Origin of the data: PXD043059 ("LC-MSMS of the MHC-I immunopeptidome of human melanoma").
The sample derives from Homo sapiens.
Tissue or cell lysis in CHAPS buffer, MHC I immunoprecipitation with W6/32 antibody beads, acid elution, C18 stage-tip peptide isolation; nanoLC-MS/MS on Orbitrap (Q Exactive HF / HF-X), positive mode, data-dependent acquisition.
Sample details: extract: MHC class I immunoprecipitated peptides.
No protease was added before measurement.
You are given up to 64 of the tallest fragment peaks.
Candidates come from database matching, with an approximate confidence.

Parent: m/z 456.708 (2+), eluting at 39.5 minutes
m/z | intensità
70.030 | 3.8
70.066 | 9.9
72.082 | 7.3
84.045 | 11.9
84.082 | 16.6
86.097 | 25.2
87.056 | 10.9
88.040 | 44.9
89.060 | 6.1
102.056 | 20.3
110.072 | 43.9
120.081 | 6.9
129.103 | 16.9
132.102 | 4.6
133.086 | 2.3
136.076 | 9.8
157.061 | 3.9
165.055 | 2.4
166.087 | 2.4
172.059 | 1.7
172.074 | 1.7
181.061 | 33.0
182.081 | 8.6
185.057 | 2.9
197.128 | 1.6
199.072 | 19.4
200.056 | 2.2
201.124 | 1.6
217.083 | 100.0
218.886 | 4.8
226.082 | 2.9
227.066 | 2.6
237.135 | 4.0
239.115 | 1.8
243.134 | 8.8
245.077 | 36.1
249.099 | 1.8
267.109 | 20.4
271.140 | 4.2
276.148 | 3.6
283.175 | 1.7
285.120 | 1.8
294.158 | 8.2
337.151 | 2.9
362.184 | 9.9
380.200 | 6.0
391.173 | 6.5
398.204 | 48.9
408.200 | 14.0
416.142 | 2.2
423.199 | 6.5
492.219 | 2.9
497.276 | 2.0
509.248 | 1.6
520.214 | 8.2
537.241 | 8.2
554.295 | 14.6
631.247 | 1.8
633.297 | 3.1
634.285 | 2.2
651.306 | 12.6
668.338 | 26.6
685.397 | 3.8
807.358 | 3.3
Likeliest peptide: DENGVHEL - secure
Modified residues: none; Formula: C37H57N11O16; Intensity explained: 68%; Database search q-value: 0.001; Organism: Homo sapiens; Order taken from the database: D1-E2, H6-E7
Ions assigned: {"a2": 217.08, "y3": 398.20, "a1": 88.04, "H immonium": 110.07, "b2": 245.08, "y6": 668.34, "L/I immonium": 86.10, "int HE": 267.11, "E immonium": 102.06, "y5": 554.30, "int NGVH": 408.20, "y6-NH3": 651.31, "E-H2O immonium": 84.05, "N immonium": 87.06, "y2-H2O": 243.13, "int GVH": 294.16, "V immonium": 72.08, "int GVHE": 423.20, "y1": 132.10, "int NGV": 271.14, "int VH": 237.14, "b2-H2O": 227.07, "b4": 416.14, "y4": 497.28, "int HE-H2O": 249.10, "int HE-CO": 239.12, "int NG": 172.07}